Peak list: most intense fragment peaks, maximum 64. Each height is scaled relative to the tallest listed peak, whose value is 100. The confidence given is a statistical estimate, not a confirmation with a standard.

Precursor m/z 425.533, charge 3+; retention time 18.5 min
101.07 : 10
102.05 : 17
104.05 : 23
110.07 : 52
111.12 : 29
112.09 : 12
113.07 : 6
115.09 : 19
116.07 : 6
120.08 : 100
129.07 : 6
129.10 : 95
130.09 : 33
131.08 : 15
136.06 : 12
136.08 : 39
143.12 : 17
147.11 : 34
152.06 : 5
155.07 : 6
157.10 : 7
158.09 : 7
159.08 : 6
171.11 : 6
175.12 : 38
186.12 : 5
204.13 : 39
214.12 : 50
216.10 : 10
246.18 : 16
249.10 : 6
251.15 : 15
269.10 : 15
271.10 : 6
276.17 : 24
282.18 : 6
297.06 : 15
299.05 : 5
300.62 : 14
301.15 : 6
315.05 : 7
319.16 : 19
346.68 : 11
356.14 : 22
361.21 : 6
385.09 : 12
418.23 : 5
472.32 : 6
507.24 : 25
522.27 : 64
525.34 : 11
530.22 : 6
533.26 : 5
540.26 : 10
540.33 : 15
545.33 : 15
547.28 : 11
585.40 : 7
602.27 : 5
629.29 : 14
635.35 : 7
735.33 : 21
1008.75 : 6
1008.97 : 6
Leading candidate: ASMHLPMSTDGK (confidence 99%)
Modifications: none
Calculated monoisotopic mass: 1273.5795 Da
Intensity explained: 35%
Bonds covered: 6 of 11
From protein: Methylcrotonyl-CoA carboxylase biotin-containing subunit (CCNA_02250, A0A0H3C9X8)
Precursor neutral mass: 1273.577 Da
Order not fixed by the main ion series: A1-S2, M3-L5, P6-M7, S8-T9
Assignments:
mz,ion
104.05,imm. M
110.07,imm. H
129.10,y1-H2O
130.09,y1-NH3
131.08,a2
147.11,y1
159.08,b2
186.12,y2-H2O
204.13,y2
301.15,y3-H2O
319.16,y3
356.14,int SMH
507.24,y5
540.26,b5
735.33,y7

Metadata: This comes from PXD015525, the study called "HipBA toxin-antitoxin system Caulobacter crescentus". Sampled organism(s): Caulobacter vibrioides NA1000. Experimental condition: strain: NA1000; material: cells; genotype: wild type; time: exponential phase; medium: PYE; extract: SCX fraction, IMAC phosphopeptide enrichment. Digest: trypsin. Instrument used: Q Exactive. Fragmentation used: HCD.